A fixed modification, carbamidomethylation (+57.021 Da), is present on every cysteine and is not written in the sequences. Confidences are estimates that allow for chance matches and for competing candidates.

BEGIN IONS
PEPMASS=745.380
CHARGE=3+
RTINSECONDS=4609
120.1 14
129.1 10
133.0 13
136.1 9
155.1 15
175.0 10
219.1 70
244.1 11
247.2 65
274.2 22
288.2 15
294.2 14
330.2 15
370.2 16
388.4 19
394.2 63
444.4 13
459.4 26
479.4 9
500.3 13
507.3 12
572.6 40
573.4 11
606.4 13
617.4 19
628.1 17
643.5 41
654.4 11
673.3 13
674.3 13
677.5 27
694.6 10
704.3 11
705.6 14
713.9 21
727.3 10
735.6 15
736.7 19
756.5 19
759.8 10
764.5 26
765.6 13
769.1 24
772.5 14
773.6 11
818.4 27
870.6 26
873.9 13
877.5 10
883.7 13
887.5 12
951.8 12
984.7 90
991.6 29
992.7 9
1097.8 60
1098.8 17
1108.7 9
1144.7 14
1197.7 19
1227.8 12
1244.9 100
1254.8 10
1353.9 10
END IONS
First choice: RIQM[Oxidation]QVDQEVNLFDVDLR
Posterior probability: 0.99
Intensity explained: 20% | Protein match: Transmembrane protein (TGME49_311230, A0A125YPQ0) | Protein positions: 3666-3683 | Taxon: Toxoplasma gondii | Neutral mass: 2233.118 Da
Peak annotations: 572.6 -> b9^2, 991.6 -> y8, 764.5 -> y6, 617.4 -> y5, 370.2 -> a3, 288.2 -> y2, 120.1 -> F immonium, 772.5 -> b6, 1144.7 -> b9, 765.6 -> y6+i, 673.3 -> b5, 444.4 -> b7^2, 887.5 -> b7, 129.1 -> a1, 877.5 -> y7, 175.0 -> y1, 992.7 -> y8+i

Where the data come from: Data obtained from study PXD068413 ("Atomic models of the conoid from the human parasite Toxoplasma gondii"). The sample was obtained from Toxoplasma gondii. Proteolysis: trypsin. What were the spectra measured on? Orbitrap Eclipse. Fragment tolerance: 0.5 m/z.